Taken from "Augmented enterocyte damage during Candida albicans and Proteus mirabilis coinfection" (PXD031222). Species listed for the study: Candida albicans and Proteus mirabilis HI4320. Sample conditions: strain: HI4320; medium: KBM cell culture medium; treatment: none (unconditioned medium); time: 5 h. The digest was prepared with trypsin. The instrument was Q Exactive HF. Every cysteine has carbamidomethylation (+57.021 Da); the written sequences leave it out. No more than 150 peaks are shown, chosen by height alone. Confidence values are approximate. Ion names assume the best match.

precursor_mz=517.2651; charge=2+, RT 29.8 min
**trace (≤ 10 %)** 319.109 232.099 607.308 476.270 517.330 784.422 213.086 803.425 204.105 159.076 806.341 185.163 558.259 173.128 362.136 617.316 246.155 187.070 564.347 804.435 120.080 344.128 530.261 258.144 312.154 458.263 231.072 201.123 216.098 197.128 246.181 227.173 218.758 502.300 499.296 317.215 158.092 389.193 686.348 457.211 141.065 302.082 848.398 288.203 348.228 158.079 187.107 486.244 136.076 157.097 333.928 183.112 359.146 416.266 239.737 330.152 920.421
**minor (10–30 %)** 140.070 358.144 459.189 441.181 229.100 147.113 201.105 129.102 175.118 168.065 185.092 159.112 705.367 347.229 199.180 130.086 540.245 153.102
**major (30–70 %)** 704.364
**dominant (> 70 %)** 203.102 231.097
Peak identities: 147.113 y1, 246.181 y2, 347.229 y3, 476.270 y4, 607.308 y5, 704.364 y6, 803.425 y7, 231.097 b2, 558.259 b5, 129.102 y1-H2O, 130.086 y1-NH3, 458.263 y4-H2O, 686.348 y6-H2O, 213.086 b2-H2O, 312.154 b3-H2O, 540.245 b5-H2O, 203.102 a2, 530.261 a5, 173.128 int. TV-CO, 183.112 int. TV-H2O, 197.128 int. VP, 201.105 int. PM-CO, 201.123 int. TV, 229.100 int. PM, 344.128 int. MET-H2O, 358.144 int. PME, 362.136 int. MET, 457.211 int. EVPM, 459.189 int. PMET, 204.105 a2 iso1, 232.099 b2 iso1, 359.146 int. PME iso1, 705.367 y6 iso1, 804.435 y7 iso1
First choice: TEVPMETVK
How sure: 0.99
Mods: none
Molecular formula: C44H76N10O16S
Precursor mass error: -0.5 ppm
Source protein: AsnC-family transcriptional regulator (PMI1431, B4EX66)
Position in protein: 139-147
Organism: Proteus mirabilis
Order taken from the database: T1-E2